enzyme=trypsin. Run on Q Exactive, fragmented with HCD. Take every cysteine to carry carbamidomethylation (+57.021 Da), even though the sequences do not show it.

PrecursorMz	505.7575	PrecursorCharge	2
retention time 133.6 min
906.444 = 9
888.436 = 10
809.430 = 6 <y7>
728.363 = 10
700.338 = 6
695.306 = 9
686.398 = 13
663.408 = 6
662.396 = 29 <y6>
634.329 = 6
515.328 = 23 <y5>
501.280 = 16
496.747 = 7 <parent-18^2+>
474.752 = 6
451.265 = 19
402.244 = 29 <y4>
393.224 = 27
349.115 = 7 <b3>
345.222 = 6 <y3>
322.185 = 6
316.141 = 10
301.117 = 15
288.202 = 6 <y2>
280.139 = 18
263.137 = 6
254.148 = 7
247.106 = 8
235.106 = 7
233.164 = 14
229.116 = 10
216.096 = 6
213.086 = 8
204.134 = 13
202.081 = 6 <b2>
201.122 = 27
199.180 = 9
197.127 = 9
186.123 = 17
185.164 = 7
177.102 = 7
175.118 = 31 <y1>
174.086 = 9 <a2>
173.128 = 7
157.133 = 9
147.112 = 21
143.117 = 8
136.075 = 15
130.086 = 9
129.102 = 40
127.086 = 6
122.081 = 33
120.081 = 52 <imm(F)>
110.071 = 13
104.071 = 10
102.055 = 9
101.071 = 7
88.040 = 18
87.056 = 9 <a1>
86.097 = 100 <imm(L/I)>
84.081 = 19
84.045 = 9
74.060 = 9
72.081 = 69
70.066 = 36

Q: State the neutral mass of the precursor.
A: From (m/z − 1.00728) × 2 we get 1009.500 Da.

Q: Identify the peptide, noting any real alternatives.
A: NSM(+15.99)FLGGLR
Match probability: 99%

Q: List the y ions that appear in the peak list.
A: y1, y2, y3, y4, y5, y6 and y7.